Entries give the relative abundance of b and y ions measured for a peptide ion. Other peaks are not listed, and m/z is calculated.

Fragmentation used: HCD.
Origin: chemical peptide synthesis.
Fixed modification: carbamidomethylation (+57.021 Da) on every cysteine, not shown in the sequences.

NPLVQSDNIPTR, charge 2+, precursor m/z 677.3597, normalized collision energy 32
930.464	100 <y8>
1029.532	78 <y9>
325.187	60 <b3>
802.405	50 <y7>
373.219	44 <y3>
212.103	30 <b2>
600.346	28 <y5>
1142.616	19 <y10>
424.255	13 <b4>
715.373	12 <y6>
620.338	11 <y11(2+)>
175.119	6 <y1>
486.303	5 <y4>
552.314	2 <b5>
754.373	2 <b7>
276.167	1 <y2>
465.736	1 <y8(2+)>
981.500	1 <b9>
515.270	1 <y9(2+)>
868.416	1 <b8>
1239.669	1 <y11>

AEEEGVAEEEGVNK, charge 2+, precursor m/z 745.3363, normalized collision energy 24
875.411	100 <y8>
1031.500	43 <y10>
201.087	32 <b2>
615.262	31 <b6>
804.373	29 <y7>
330.130	20 <b3>
261.156	19 <y2>
645.296	19 <y12(2+)>
1160.543	18 <y11>
675.331	18 <y6>
459.172	16 <b4>
417.246	13 <y4>
974.479	13 <y9>
1289.586	11 <y12>
686.299	10 <b7>
516.194	10 <b5>
546.288	10 <y5>
815.342	6 <b8>
1229.517	5 <b12>
147.113	4 <y1>
944.384	3 <b9>
1073.427	3 <b10>
360.224	2 <y3>
580.775	2 <y11(2+)>
709.818	2 <y13(2+)>
1130.448	2 <b11>
1343.560	1 <b13>
487.743	1 <y9(2+)>
438.209	1 <y8(2+)>

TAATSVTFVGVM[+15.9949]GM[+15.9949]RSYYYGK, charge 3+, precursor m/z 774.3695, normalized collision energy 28
896.424	100 <b17(2+)>
173.092	95 <b2>
895.916	87 <y15(2+)>
1039.490	66 <y18(2+)>
988.966	57 <y17(2+)>
945.450	47 <y16(2+)>
1075.008	42 <y19(2+)>
244.129	42 <b3>
722.323	35 <y12(2+)>
845.392	32 <y14(2+)>
147.113	25 <y1>
771.858	24 <y13(2+)>
345.177	23 <b4>
204.134	19 <y2>
367.198	14 <y3>

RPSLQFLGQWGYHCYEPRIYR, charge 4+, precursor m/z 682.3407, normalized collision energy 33
757.354	100 <y11(2+)>
352.714	76 <y5(2+)>
729.404	67 <b6>
850.394	67 <y12(2+)>
582.336	60 <b5>
942.934	59 <y14(2+)>
647.311	37 <y9(2+)>
1027.568	29 <b9>
758.362	27 <y17(3+)>
899.510	23 <b8>
728.843	21 <y10(2+)>
175.119	18 <y1>
578.782	18 <y8(2+)>
704.420	17 <y5>
454.277	13 <b4>
291.672	13 <b5(2+)>
365.206	12 <b6(2+)>
567.265	11 <y12(3+)>
431.877	10 <y9(3+)>
914.423	9 <y13(2+)>
505.238	8 <y11(3+)>
421.748	6 <b7(2+)>
498.767	5 <y7(2+)>
254.161	5 <b2>
628.958	5 <y14(3+)>
450.259	4 <b8(2+)>
341.193	4 <b3>
1270.669	4 <b11>
1011.968	4 <b16(2+)>
451.266	4 <y3>
865.915	4 <b14(2+)>
947.446	3 <b15(2+)>
607.327	3 <b10(2+)>
635.838	3 <b11(2+)>
1073.010	2 <y16(2+)>
338.182	2 <y2>
666.653	2 <y15(3+)>
486.231	2 <y10(3+)>
1293.616	2 <y9>
1433.732	2 <b12>
785.899	2 <b13(2+)>

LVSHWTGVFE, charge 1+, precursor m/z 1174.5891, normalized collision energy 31
880.468	100 <b8>
623.330	60 <b5>
1027.536	39 <b9>
724.378	35 <b6>
781.399	33 <b7>
437.251	30 <b4>
875.405	19 <y7>
962.437	17 <y8>
738.346	14 <y6>
295.129	3 <y2>
1061.505	2 <y9>

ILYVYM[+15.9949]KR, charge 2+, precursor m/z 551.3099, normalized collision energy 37
875.444	100 <y6>
613.313	92 <y4>
227.175	87 <b2>
712.381	76 <y5>
175.119	42 <y1>
438.226	31 <y6(2+)>
988.528	19 <y7>
356.694	17 <y5(2+)>
494.768	14 <y7(2+)>
390.239	14 <b3>
303.214	13 <y2>
450.249	12 <y3>
307.160	7 <y4(2+)>
489.307	1 <b4>

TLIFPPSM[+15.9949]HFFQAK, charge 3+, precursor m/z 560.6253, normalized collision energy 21
603.292	100 <y10(2+)>
676.826	59 <y11(2+)>
733.368	54 <y12(2+)>
215.139	38 <b2>
328.223	14 <b3>
554.766	3 <y9(2+)>
475.292	3 <b4>
1205.577	2 <y10>
1108.524	2 <y9>
667.834	1 <b11(2+)>
789.911	1 <y13(2+)>
493.277	1 <y4>
218.150	1 <y2>
147.113	1 <y1>
247.142	1 <y4(2+)>
346.208	1 <y3>

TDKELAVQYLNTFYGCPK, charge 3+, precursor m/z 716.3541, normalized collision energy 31
986.440	100 <y8>
624.281	91 <y5>
244.166	80 <y2>
658.341	73 <b6>
771.349	67 <y6>
757.409	64 <b7>
461.218	59 <y4>
885.468	53 <b8>
872.397	48 <y7>
1099.524	39 <y9>
147.113	33 <y1>
1048.531	27 <b9>
404.196	25 <y3>
443.237	23 <b8(2+)>
587.304	20 <b5>
474.219	19 <b4>
1262.587	19 <y10>
345.177	12 <b3>
217.082	11 <b2>
379.208	8 <b7(2+)>
688.856	8 <b12(2+)>
524.769	8 <b9(2+)>
1161.615	7 <b10>

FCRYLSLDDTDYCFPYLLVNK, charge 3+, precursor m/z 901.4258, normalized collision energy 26
846.508	100 <y7>
993.577	46 <y8>
1153.607	34 <y9>
1386.599	29 <b11>
261.156	27 <y2>
740.355	27 <b5>
693.803	25 <b11(2+)>
360.224	24 <y3>
473.308	22 <y4>
423.758	19 <y7(2+)>
940.471	15 <b7>
1170.525	14 <b9>
1316.671	13 <y10>
1055.498	12 <b8>
497.292	11 <y8(2+)>
1549.663	10 <b12>
827.387	10 <b6>
586.392	8 <y5>
636.290	8 <b10(2+)>
749.456	8 <y6>
585.766	8 <b9(2+)>
1431.698	7 <y11>
627.271	6 <b4>
1271.573	6 <b10>
775.335	6 <b12(2+)>
308.106	6 <b2>
1709.693	5 <b13>
147.113	5 <y1>
855.350	4 <b13(2+)>
464.207	4 <b3>
528.253	3 <b8(2+)>
1856.762	3 <b14>
577.307	3 <y9(2+)>
658.839	2 <y10(2+)>
1058.943	1 <b16(2+)>